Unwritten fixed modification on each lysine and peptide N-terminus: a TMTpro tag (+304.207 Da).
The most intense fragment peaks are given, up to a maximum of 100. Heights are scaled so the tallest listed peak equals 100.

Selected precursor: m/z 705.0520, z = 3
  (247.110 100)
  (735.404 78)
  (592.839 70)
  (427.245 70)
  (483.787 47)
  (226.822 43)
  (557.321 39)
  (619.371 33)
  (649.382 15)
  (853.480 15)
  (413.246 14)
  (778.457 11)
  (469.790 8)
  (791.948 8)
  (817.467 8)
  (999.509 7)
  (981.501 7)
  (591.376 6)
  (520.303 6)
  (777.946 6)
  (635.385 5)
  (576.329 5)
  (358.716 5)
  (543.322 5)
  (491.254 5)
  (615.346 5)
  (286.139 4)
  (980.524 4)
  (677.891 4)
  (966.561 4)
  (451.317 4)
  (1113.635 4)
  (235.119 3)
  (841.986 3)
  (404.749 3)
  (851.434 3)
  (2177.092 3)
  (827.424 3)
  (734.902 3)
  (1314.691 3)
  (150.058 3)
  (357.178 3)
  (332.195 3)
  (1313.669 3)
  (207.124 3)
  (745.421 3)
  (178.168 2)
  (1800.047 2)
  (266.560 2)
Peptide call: TNVPHIFAIGDIVGQPM (0.99)
Formula: C90[13C]7H154N22[15N]2O26S
Precursor error: -1.0 ppm
Explained intensity: 74%
Bonds covered: 12 of 16
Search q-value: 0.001
Cleavage: one end was not made by the enzyme
Order not fixed by the main ion series: T1-N2, P4-H5, V13-Q15
Interpreted peaks: 150.058 y1 | 207.124 PH-CO internal | 235.119 PH internal | 247.110 y2 | 286.139 IGD internal | 332.195 IFA internal | 357.178 AIGD internal | 427.245 b5++ | 483.787 b6++ | 520.303 b2 | 557.321 b7++ | 591.376 a3 | 592.839 b8++ | 619.371 b3 | 649.382 b9++ | 677.891 b10++ | 735.404 b11++ | 791.948 b12++ | 853.480 b5 | 966.561 b6 | 1113.635 b7

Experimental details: The peptides come from proteins digested with trypsin. MS used: Orbitrap Fusion Lumos.